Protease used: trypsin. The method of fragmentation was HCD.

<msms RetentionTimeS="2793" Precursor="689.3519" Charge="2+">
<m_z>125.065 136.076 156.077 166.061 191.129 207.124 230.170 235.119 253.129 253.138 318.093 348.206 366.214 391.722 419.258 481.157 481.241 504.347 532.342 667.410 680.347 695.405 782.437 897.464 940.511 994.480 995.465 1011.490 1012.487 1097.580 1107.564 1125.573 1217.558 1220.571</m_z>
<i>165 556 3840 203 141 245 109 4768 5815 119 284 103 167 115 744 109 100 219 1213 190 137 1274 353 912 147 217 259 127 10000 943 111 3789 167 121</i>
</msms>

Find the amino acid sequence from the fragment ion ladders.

Precursor (2+) at m/z 689.3519: neutral mass 1376.689 Da.

With water plus a proton (19.018) as the starting point, the y ladder from the C-terminus reads:
y1 156.077: +137.059 = H
y2 253.129: +97.052 = P
y3 366.214: +113.085 = L/I
y4 481.241: +115.027 = D
What remains between the final y ion and the whole peptide (MH+)? 896.46 = a gap of unknown composition

From the N-terminus, the b series, with one proton (1.007) as its origin:
b1 419.258: +418.251 = N with the terminal +304.21
b2 532.342: +113.084 = L/I
b3 695.405: +163.063 = Y
b4 782.437: +87.032 = S
b5 897.464: +115.027 = D
b6 1012.487: +115.023 = D
b7 1125.573: +113.086 = L/I
Interval from the last b ion to the full peptide (MH+ less H2O): 234.11 = a gap that fits A + Y, or F + S, or H + P (order open)

Calculated mass 1376.690 Da; matched peptide [TMTpro]-NLYSDDIPH. Telling L from I takes more than these masses.

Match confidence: 0.99
Fragment assignments: Imm-Y at 136.076, y1 at 156.077, y2-H2O at 235.119, y2 at 253.129, int(SDD) at 318.093, y3-H2O at 348.206, y3 at 366.214, b1 at 419.258, int(YSDD) at 481.157, y4 at 481.241, a2 at 504.347, b2 at 532.342, a3 at 667.410, precursor-H2O++ at 680.347, b3 at 695.405, b4 at 782.437, b5 at 897.464, b6-H2O at 994.480, b6-NH3 at 995.465, b6 at 1012.487, a7 at 1097.580, b7-H2O at 1107.564, b7 at 1125.573